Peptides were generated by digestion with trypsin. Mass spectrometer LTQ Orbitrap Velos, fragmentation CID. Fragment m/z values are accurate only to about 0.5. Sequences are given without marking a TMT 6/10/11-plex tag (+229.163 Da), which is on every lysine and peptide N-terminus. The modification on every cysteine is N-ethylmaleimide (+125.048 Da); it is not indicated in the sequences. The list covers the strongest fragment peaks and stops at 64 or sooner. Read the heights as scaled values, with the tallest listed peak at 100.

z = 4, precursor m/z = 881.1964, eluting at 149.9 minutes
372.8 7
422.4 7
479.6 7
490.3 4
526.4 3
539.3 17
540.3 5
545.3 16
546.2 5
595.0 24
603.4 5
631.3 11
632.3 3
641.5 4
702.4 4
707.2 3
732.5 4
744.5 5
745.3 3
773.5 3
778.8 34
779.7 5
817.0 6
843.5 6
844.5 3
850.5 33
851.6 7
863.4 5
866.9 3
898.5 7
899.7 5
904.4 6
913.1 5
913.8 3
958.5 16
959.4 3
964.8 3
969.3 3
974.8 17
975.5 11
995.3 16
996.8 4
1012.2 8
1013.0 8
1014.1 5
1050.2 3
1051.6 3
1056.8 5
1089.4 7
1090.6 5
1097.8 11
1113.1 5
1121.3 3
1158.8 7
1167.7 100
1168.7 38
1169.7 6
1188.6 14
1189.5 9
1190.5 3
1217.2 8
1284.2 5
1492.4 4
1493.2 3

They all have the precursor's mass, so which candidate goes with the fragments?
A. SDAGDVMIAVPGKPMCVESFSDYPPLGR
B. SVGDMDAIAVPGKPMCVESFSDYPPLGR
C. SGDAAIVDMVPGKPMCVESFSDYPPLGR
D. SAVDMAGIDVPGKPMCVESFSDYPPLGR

C, peptide SGDAAIVDMVPGKPMCVESFSDYPPLGR. The b and y ion matches total 17 for A, 17 for B, 22 for C and 19 for D.

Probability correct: 99%
Annotation: 539.3 (y5); 540.3 (y5 iso1); 545.3 (b9^2); 595.0 (b10^2); 631.3 (b5); 632.3 (b5 iso1); 702.4 (y6); 744.5 (b6); 778.8 (y18^3); 843.5 (b7); 844.5 (b7 iso1); 850.5 (b13^2); 863.4 (y14^2); 904.4 (y8); 958.5 (b8); 959.4 (b8 iso1); 1012.2 (y25^3); 1051.6 (y9); 1089.4 (b9); 1167.7 (y18^2); 1188.6 (b10); 1189.5 (b10 iso1); 1217.2 (y19^2); 1492.4 (b23^2)